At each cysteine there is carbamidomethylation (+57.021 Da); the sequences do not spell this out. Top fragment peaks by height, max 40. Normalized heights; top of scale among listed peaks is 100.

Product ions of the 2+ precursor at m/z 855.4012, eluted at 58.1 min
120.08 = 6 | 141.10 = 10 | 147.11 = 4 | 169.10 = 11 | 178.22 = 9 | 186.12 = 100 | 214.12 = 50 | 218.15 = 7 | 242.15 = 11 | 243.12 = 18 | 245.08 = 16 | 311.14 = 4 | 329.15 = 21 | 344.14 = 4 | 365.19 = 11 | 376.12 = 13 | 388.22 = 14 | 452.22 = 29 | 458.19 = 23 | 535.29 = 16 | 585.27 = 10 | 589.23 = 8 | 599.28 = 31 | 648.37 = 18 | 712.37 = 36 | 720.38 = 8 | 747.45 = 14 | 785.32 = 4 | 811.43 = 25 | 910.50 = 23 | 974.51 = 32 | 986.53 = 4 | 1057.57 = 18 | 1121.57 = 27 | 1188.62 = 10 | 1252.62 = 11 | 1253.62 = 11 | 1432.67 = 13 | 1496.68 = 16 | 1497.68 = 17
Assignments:
y1+ +K: 147.11
y2+ +A: 218.15
y3+ +M(ox): 365.19
y4+ +S: 452.22
y5+ +F: 599.28
y6+ +L: 712.37
y7+ +V: 811.43
y8+ +Y: 974.51
y9+ +F: 1121.57
y10+ +M: 1252.62
y12+ +DE: 1496.68
b2+ +NV: 214.12
b3+ +D: 329.15
b4+ +E: 458.19
b5+ +M: 589.23
y4-CH4SO+: 388.22
y5-CH4SO+: 535.29
y6-CH4SO+: 648.37
y7-CH4SO+: 747.45
y8-CH4SO+: 910.50
y9-CH4SO+: 1057.57
y10-CH4SO+: 1188.62
y12-CH4SO+: 1432.67
b3-H2O+: 311.14
a2+: 186.12
int(DE): 245.08
int(VDE): 344.14
int(DEM): 376.12
Imm-F: 120.08
y10+ M+1: 1253.62
y12+ M+1: 1497.68
Top candidate: NVDEMFYVLFSM(ox)AK 99%
Chemical formula: C78H116N16O23S2; Error: +2.2 ppm; Share of listed intensity explained: 88%; Cleavages seen: 12 of 13; Measured neutral mass: 1708.788 Da; Cleavage: one end was not made by the enzyme; Order taken from the database: N1-V2

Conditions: Experimental condition: run type: standard; material: synthetic tryptic peptide pool. Recorded with HCD fragmentation (instrument: Orbitrap Fusion ETD). Sample: chemically synthesised peptides.